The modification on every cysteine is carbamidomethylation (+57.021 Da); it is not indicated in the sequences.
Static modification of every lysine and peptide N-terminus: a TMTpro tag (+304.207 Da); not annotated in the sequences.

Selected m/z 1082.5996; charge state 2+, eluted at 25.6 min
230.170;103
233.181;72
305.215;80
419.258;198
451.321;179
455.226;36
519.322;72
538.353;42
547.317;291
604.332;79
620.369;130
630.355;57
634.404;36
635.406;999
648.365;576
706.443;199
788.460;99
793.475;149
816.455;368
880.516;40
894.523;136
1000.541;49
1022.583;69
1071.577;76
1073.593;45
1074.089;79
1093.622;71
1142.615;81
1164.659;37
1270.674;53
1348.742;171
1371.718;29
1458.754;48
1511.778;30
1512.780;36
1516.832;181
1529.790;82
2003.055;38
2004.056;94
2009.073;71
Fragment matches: {"y1+": 451.321, "y2+": 538.353, "y3+": 635.406, "y4+": 706.443, "y5+": 793.475, "y6+": 894.523, "y7+": 1022.583, "y8+": 1093.622, "y9+": 1164.659, "y11+": 1348.742, "y13+": 1516.832, "b1+": 419.258, "b2+": 547.317, "b3+": 648.365, "b5+": 816.455, "b7+": 1000.541, "b8+": 1071.577, "b9+": 1142.615, "b10+": 1270.674, "b11+": 1371.718, "b12+": 1458.754, "b13+": 1529.790, "b3-H2O+": 630.355, "b13-H2O+": 1511.778, "a2+": 519.322, "a3+": 620.369, "a5+": 788.460, "precursor-H2O++": 1073.593, "precursor-NH3++": 1074.089, "int PSAAQ": 455.226, "tag ion": 305.215, "b13-H2O+ iso1": 1512.780}
ID: NQTPAPSAAQTSAPSK 99%
Mods: only the fixed ones
Formula: C80[13C]14H156N22[15N]4O31
Theoretical neutral mass: 2163.1781 Da
Share of listed intensity explained: 90%
Species: Homo sapiens
Residues the ladder does not order: P4-A5, P6-S7

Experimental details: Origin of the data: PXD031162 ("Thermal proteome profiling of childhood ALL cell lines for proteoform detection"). Sampled organism(s): Homo sapiens. Experimental condition: material: cells; health: childhood B cell precursor acute lymphoblastic leukemia; extract: soluble protein after heat treatment; fraction: 57. The proteins had been digested by trypsin. Spectra were acquired by HCD fragmentation; the instrument was Q Exactive HF.